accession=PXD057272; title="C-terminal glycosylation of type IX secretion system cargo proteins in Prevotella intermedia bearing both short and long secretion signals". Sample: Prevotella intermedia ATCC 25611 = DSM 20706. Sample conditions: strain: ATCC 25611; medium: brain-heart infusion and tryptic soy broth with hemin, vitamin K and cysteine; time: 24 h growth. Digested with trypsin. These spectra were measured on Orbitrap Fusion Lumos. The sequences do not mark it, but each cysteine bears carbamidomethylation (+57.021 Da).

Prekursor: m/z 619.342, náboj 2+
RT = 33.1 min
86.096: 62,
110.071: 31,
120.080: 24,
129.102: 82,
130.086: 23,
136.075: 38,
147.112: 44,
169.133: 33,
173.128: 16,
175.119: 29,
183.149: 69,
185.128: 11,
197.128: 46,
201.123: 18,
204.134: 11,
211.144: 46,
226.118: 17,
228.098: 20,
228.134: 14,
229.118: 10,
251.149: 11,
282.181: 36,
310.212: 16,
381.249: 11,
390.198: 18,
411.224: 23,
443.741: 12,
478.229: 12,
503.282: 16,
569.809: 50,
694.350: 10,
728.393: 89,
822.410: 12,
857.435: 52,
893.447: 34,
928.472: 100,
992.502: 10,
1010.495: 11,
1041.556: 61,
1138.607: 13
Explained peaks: no ion series assigned
Rank 1: unknown